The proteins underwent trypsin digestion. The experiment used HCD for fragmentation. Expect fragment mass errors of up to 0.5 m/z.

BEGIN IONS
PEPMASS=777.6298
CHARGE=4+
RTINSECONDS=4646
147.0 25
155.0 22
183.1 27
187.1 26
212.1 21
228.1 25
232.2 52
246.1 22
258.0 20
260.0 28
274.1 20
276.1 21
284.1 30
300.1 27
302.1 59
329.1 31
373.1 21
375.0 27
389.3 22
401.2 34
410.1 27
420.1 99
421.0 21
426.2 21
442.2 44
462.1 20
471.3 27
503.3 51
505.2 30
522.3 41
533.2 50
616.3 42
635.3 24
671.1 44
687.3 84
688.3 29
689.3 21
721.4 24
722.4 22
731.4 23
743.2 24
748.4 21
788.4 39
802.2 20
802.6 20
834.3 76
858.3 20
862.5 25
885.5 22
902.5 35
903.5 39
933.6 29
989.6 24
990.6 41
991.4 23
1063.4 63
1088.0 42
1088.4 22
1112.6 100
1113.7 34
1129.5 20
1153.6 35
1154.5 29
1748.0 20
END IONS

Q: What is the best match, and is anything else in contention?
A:
1. C(+57.02)VC(+57.02)LPGFVPSDKPNYC(+57.02)TPLNTALNLEK (very strong, 99%)

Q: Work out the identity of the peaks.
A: 1112.6 -> y10, 420.1 -> b3, 687.3 -> b6, 834.3 -> b7, 232.2 -> a2, 503.3 -> y4, 533.2 -> b4, 616.3 -> y5, 1088.0 -> y19++, 788.4 -> y7, 902.5 -> y8, 1113.7 -> y10 iso1, 505.2 -> a4, 688.3 -> b6 iso1, 260.0 -> b2, 147.0 -> y1, 989.6 -> b17-H2O++, 389.3 -> y3, 885.5 -> y8-NH3, 276.1 -> y2, 421.0 -> b3 iso1, 1748.0 -> y15

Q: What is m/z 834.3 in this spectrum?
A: Assignment for m/z 834.3: b7, i.e. the first 7 residues (CVCLPGF), charge 1+.

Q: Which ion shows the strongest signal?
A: The ion y10 gives the peak at m/z 1112.6; it corresponds to the last 10 residues (PLNTALNLEK), charge 1+.

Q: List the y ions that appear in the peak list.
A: y1, y2, y3, y4, y5, y7, y8, y10, y15 and y19.

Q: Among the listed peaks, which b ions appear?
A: b2, b3, b4, b6 and b7.